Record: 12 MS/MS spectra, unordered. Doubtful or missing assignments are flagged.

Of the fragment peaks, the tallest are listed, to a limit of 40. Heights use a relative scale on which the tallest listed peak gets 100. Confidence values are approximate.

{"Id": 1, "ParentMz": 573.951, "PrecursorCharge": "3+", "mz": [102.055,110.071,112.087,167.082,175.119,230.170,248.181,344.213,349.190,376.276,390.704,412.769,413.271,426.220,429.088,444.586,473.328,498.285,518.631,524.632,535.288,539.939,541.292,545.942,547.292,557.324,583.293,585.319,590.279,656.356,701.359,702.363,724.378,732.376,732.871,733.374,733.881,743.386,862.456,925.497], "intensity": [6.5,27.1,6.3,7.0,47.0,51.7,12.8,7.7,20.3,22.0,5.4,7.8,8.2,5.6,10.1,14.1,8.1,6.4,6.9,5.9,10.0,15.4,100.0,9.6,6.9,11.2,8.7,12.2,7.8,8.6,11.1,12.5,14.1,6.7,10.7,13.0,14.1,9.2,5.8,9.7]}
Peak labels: 112.087 R-NH3 immonium, 175.119 y1, 230.170 intact tag, 344.213 b2, 349.190 y6++, 413.271 a3, 498.285 b4, 541.292 precursor-H3PO4+++, 557.324 a5, 583.293 y5-NH3, 585.319 b5, 656.356 b6, 724.378 b14-H3PO4++, 743.386 b7, 925.497 b9-H3PO4
Suggested sequence: (+229.16)-GGPGSASLS(+79.97)PPRGDR (confidence 98%)
Formula: C65[13C]4H116N22[15N]O26P; Protein: RNA-binding region-containing protein 3 (Rnpc3, Q4G055); Protein positions: 13-27

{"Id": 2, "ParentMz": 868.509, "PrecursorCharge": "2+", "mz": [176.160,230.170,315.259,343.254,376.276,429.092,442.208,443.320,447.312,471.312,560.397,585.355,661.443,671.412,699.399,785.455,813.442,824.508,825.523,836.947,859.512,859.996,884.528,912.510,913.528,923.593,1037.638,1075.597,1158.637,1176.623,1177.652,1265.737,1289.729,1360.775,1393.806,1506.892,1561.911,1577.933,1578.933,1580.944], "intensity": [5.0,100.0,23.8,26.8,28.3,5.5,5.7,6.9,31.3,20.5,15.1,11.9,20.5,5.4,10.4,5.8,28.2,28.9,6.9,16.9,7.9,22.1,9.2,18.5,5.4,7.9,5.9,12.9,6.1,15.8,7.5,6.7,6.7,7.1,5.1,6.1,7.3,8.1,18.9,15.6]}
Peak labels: 230.170 intact tag, 315.259 a1, 343.254 b1, 376.276 y1, 442.208 int(NNNV), 443.320 a2, 447.312 y2, 471.312 b2, 560.397 y3, 585.355 b3, 661.443 y4, 699.399 b4, 813.442 b5, 824.508 y5, 859.512 precursor-H2O++, 859.996 precursor-NH3++, 912.510 b6, 1176.623 b8
Suggested sequence: (+229.16)-LQNNNVYTIAK(+229.16) (confidence 99%)
Formula: C72[13C]8H132N18[15N]2O22; Protein: AP-2 complex subunit beta (Ap2b1, P62944); Protein positions: 868-878

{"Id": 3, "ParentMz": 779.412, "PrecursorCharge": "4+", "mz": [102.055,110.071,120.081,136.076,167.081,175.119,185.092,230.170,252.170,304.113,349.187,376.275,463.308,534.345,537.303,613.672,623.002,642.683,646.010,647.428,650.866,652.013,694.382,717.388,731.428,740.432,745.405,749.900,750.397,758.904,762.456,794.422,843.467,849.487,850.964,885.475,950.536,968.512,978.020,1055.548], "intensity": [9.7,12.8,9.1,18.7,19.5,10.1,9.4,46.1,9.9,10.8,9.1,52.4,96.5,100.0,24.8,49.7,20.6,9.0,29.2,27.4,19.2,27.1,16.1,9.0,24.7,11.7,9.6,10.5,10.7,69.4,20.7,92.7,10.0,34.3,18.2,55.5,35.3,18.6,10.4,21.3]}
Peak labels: 102.055 E immonium, 167.081 int(PS-H2O), 185.092 int(PS), 230.170 intact tag, 304.113 int(TSD), 376.275 y1, 463.308 y2, 534.345 y3, 537.303 b5++, 647.428 y4, 650.866 b7++, 694.382 b8++, 749.900 b9-H2O++, 750.397 b9-NH3++, 758.904 b9++, 762.456 y5, 794.422 b10++, 849.487 y6, 850.964 b11++, 885.475 b12-H3PO4++, 950.536 y7
Suggested sequence: (+229.16)-NK(+229.16)QEDLNSEALS(+79.97)PSITSDLASK(+229.16) (confidence 95%)
Formula: C121[13C]12H224N30[15N]3O49P; Protein: Activating transcription factor 7 interacting protein (Atf7ip, A0A8I5ZNS2); Protein positions: 109-130

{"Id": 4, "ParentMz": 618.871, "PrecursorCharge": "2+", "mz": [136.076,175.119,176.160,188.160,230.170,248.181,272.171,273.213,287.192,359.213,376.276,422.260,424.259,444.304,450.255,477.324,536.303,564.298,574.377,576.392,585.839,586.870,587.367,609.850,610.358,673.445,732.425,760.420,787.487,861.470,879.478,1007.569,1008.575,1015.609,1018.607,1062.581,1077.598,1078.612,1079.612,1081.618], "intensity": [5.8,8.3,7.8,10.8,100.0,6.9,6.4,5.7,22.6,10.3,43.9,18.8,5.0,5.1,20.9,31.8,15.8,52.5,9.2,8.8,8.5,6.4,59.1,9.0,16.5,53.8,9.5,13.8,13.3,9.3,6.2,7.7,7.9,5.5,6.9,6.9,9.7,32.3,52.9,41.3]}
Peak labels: 136.076 Y immonium, 230.170 intact tag, 287.192 b1, 376.276 y1, 422.260 a2, 450.255 b2, 477.324 y2, 536.303 a3, 564.298 b3, 576.392 y3, 610.358 precursor-NH3++, 673.445 y4, 732.425 a5, 760.420 b5, 787.487 y5, 861.470 b6
Suggested sequence: (+229.16)-GYNPVTK(+229.16) (confidence 99%)
Formula: C51[13C]8H95N11[15N]2O15; Protein: Carboxypeptidase D (Cpd, Q9JHW1); Protein positions: 848-854

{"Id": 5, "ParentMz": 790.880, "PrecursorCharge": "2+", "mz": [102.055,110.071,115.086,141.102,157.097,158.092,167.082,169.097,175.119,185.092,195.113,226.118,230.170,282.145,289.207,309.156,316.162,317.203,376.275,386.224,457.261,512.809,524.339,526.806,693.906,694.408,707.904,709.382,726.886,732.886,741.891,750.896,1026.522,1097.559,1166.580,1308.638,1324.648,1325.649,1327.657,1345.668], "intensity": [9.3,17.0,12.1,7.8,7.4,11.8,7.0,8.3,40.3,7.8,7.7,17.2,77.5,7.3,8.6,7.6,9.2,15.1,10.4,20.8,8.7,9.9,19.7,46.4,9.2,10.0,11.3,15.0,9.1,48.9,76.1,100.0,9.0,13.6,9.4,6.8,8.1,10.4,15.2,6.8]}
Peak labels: 158.092 y1-NH3, 175.119 y1, 230.170 intact tag, 289.207 a1, 316.162 y3-NH3, 317.203 b1, 386.224 b2-H3PO4, 457.261 b3-H3PO4, 741.891 precursor-H3PO4++, 1026.522 y10, 1097.559 y11, 1166.580 y12-H3PO4, 1308.638 b12-H3PO4
Suggested sequence: (+229.16)-SS(+79.97)ASFSTTAVSAR (confidence 90%)
Formula: C60[13C]4H107N17[15N]O26P; Protein: Syntaxin-binding protein 1 (Stxbp1, P61765); Protein positions: 506-518

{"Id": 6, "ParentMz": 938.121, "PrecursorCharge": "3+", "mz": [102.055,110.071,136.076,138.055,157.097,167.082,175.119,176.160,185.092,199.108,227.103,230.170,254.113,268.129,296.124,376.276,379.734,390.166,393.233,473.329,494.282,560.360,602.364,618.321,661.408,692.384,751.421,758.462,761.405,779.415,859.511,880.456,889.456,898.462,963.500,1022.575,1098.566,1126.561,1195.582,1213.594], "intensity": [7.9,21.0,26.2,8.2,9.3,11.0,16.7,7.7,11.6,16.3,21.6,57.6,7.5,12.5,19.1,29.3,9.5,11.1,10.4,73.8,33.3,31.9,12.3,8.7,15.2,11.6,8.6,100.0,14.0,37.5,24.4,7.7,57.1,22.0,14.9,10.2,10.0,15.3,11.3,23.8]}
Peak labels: 102.055 E immonium, 136.076 Y immonium, 157.097 int(SP-CO), 167.082 int(SP-H2O), 185.092 int(SP), 199.108 int(TP), 227.103 int(PE), 230.170 intact tag, 376.276 y1, 379.734 y5++, 390.166 int(PEY), 393.233 b1, 473.329 y2, 494.282 b2, 560.360 y3, 661.408 y4, 692.384 b4, 751.421 a5, 758.462 y5, 761.405 b5-H2O, 779.415 b5, 859.511 y6, 963.500 b7, 1022.575 y7, 1098.566 a8, 1126.561 b8, 1195.582 b9-H2O, 1213.594 b9
Suggested sequence: (+229.16)-YTPTSPSYSPSS(+79.97)PEYTPTSPK(+229.16) (confidence 80%); or (+229.16)-YTPTSPSYSPS(+79.97)SPEYTPTSPK(+229.16) (confidence 15%)
Protein: DNA-directed RNA polymerase subunit (Polr2a, D4A5A6); Protein positions: 1839-1859

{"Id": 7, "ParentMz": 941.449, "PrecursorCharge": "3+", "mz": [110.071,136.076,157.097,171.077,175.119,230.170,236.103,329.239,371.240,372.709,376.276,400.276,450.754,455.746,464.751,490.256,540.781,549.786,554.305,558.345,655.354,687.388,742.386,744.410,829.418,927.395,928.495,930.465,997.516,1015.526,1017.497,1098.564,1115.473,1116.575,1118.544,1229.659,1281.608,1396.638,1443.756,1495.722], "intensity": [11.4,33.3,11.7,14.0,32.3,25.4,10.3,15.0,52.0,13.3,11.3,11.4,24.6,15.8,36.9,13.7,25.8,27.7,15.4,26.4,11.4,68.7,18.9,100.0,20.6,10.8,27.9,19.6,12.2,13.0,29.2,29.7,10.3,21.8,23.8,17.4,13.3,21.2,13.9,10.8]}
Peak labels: 136.076 Y immonium, 175.119 y1, 230.170 intact tag, 329.239 b1, 371.240 y3, 400.276 b2, 554.305 y6-H3PO4, 558.345 b4, 655.354 y7-H3PO4, 687.388 b5, 742.386 y8-H3PO4, 744.410 b6, 829.418 y9-H3PO4, 927.395 y9, 928.495 b8, 930.465 y10-H3PO4, 997.516 b9-H2O, 1015.526 b9, 1017.497 y11-H3PO4, 1098.564 b10-H2O, 1115.473 y11, 1116.575 b10, 1118.544 y12-H3PO4, 1229.659 b11, 1281.608 y13-H3PO4, 1396.638 y14-H3PO4, 1443.756 b13
Suggested sequence: (+229.16)-VAGTEGPSSTLVDYTSTSSTGGS(+79.97)PVR (confidence 98%)
Formula: C112[13C]4H190N30[15N]O48P; Protein: RB binding protein 6, ubiquitin ligase (Rbbp6, A0ABK0LEQ4); Protein positions: 1291-1316

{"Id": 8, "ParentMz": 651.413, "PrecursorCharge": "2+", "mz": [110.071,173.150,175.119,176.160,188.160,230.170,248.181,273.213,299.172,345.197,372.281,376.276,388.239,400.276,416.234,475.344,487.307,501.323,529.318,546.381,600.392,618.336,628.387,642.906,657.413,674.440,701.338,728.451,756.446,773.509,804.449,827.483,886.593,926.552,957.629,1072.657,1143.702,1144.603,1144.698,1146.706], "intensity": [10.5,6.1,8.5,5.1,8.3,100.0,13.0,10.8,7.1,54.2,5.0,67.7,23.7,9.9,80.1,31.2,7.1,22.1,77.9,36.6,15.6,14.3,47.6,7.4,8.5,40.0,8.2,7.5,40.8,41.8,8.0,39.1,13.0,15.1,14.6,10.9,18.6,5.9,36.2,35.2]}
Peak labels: 230.170 intact tag, 299.172 int(VQA), 345.197 b1, 376.276 y1, 388.239 a2, 416.234 b2, 475.344 y2, 501.323 a3, 529.318 b3, 546.381 y3, 600.392 a4, 628.387 b4, 642.906 precursor-NH3++, 657.413 y4-NH3, 674.440 y4, 728.451 a5, 756.446 b5, 773.509 y5, 827.483 b6, 886.593 y6, 926.552 b7, 957.629 y7
Suggested sequence: (+229.16)-DAIVQAVK(+229.16) (confidence 99%)
Formula: C53[13C]8H106N12[15N]2O16; Protein: Transketolase (Tkt, P50137); Protein positions: 610-617

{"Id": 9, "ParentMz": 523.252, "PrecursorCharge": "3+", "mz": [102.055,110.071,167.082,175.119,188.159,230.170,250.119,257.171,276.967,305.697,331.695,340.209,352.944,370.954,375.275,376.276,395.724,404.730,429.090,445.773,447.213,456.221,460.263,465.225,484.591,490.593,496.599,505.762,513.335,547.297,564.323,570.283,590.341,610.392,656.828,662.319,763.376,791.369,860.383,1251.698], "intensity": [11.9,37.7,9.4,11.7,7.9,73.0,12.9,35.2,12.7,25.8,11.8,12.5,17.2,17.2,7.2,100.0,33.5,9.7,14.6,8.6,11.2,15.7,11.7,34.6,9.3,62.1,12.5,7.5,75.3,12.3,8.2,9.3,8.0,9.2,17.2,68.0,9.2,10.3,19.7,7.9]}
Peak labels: 102.055 E immonium, 110.071 H immonium, 230.170 intact tag, 257.171 y2++, 305.697 y3++, 340.209 y4-H3PO4++, 376.276 y1, 404.730 y5-H3PO4++, 460.263 b2, 490.593 precursor-H3PO4+++, 505.762 y7-H3PO4++, 513.335 y2, 547.297 b3, 570.283 y8-H3PO4++, 610.392 y3, 662.319 b4, 791.369 b5, 860.383 b6-H3PO4
Suggested sequence: (+229.16)-TESDES(+79.97)PHK(+229.16) (confidence 99%)
Formula: C57[13C]8H105N14[15N]2O26P; Protein: Protein FRA10AC1 homolog (Fra10ac1, Q5FVF1); Protein positions: 238-246

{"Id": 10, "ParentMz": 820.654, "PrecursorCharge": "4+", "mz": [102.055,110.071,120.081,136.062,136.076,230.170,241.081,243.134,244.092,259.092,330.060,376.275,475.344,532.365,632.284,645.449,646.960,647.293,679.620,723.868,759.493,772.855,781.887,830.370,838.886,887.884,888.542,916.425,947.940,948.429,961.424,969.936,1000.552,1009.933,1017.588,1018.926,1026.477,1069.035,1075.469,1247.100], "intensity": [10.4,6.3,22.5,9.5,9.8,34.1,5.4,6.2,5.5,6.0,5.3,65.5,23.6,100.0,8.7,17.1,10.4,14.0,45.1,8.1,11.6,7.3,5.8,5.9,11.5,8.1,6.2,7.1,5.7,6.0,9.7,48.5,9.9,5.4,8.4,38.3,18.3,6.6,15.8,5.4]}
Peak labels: 102.055 E immonium, 120.081 F immonium, 230.170 intact tag, 241.081 int(EE-H2O), 243.134 int(LE), 244.092 int(EN), 259.092 int(EE), 376.275 y1, 475.344 y2, 532.365 y3, 645.449 y4, 679.620 b14+++, 723.868 b10-H3PO4++, 759.493 y5, 772.855 b10++, 830.370 b11++, 838.886 b12-H3PO4++, 887.884 b12++, 888.542 y6, 916.425 b5, 961.424 b13++, 969.936 b14-H3PO4++, 1000.552 y7-NH3, 1009.933 b14-H2O++, 1017.588 y7, 1018.926 b14++, 1026.477 b15-H3PO4++, 1075.469 b15++
Suggested sequence: (+229.16)-RTS(+79.97)FDDRLEDDDFDLIEENLGVK(+229.16) (confidence 65%); or (+229.16)-RT(+79.97)SFDDRLEDDDFDLIEENLGVK(+229.16) (confidence 30%)

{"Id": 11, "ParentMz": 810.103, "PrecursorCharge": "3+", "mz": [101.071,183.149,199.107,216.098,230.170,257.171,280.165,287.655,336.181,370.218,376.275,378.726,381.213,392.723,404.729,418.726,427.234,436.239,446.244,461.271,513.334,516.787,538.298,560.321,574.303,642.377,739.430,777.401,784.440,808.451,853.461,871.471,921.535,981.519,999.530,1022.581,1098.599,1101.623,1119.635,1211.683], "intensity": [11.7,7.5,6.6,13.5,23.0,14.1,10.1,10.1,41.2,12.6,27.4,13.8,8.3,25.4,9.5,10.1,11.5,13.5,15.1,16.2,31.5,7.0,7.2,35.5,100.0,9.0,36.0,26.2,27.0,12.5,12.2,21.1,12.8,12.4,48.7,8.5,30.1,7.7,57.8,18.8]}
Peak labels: 101.071 Q immonium, 199.107 int(PT), 216.098 int(SQ), 230.170 intact tag, 257.171 y2++, 370.218 y4++, 376.275 y1, 404.729 y5-H3PO4++, 446.244 b2, 461.271 y6-H3PO4++, 513.334 y2, 560.321 y8-H3PO4++, 574.303 b3, 642.377 y3, 739.430 y4, 784.440 b5, 808.451 y5-H3PO4, 853.461 b6-H2O, 871.471 b6, 921.535 y6-H3PO4, 981.519 b7-H2O, 999.530 b7, 1022.581 y7-H3PO4, 1098.599 b8, 1119.635 y8-H3PO4, 1211.683 b9
Suggested sequence: (+229.16)-SEQPLSQVLPTLS(+79.97)PEHK(+229.16) (confidence 99%)
Formula: C99[13C]8H177N24[15N]2O35P; Protein: Serine/arginine repetitive matrix 2 (Srrm2, A0A8I6A2Y2); Protein positions: 1206-1222

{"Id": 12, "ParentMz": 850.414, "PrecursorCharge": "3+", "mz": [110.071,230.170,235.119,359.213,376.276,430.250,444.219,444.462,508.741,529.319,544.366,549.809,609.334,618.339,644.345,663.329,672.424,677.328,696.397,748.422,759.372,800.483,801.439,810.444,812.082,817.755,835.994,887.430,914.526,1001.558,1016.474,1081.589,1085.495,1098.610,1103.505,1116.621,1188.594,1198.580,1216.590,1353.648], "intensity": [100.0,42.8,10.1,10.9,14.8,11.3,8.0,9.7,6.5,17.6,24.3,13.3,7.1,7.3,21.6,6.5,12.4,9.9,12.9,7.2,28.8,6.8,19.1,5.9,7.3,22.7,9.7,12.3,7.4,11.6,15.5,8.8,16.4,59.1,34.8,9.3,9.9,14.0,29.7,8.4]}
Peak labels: 110.071 H immonium, 230.170 intact tag, 235.119 int(HP), 359.213 b1, 376.276 y1, 430.250 b2, 529.319 b3, 544.366 y3-H3PO4, 549.809 y8-H3PO4++, 618.339 y9-H3PO4++, 644.345 b4, 672.424 y4-H3PO4, 677.328 b10++, 759.372 b5, 800.483 y5-H3PO4, 817.755 precursor-H3PO4+++, 887.430 b6, 914.526 y6-H3PO4, 1001.558 y7-H3PO4, 1016.474 b7, 1085.495 b8-H2O, 1098.610 y8-H3PO4, 1103.505 b8, 1188.594 a9, 1198.580 b9-H2O, 1216.590 b9, 1353.648 b10
Suggested sequence: (+229.16)-EAVDDQESLHPSNQQVS(+79.97)K(+229.16) (confidence 99%)
Formula: C98[13C]8H172N27[15N]2O41P; Protein: Secretogranin-1 (Chgb, O35314); Protein positions: 131-148

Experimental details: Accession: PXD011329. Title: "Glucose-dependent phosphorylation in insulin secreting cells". The specimen is from Rattus norvegicus. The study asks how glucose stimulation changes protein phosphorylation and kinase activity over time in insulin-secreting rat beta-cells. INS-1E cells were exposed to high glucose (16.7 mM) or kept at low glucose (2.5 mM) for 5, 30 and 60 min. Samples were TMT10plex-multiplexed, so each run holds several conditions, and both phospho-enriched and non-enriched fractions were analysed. The digestion used trypsin. Instrument = LTQ Orbitrap Elite.